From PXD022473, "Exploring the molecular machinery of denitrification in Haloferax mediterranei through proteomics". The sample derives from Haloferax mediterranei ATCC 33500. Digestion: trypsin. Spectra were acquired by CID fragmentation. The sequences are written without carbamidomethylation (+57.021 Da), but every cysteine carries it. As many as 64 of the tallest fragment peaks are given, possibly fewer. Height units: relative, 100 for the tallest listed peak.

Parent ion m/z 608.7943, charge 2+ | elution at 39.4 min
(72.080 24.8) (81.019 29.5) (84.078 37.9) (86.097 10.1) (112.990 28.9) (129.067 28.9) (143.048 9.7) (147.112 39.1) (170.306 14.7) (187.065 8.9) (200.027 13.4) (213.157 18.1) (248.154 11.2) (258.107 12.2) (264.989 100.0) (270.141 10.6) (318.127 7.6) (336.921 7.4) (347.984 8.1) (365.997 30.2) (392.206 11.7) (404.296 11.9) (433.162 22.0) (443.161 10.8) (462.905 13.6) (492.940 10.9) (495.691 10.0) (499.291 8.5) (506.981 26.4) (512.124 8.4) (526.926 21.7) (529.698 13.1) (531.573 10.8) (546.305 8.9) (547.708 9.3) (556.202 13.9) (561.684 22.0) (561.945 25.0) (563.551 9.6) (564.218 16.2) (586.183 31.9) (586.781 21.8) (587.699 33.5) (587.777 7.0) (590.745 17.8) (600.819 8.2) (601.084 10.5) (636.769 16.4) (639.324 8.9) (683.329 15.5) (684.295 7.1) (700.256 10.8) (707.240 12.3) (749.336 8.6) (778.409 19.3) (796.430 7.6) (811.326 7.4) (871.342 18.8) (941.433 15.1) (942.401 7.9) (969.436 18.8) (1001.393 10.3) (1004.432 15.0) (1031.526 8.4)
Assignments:
147.112 y1 +K
683.329 y7
796.430 y8 +L
129.067 b2 +AG
258.107 b3 +E
969.436 b10
778.409 y8-H2O
941.433 a10
72.080 immonium V
86.097 immonium L/I
Top hit: AGEYLDAAGVTK with a sodium ion in place of a proton (+21.982 Da); the site is not settled (90%)
From protein: Large ribosomal subunit protein uL3 (rplC, I3R7Q9) | Position in protein: 197-208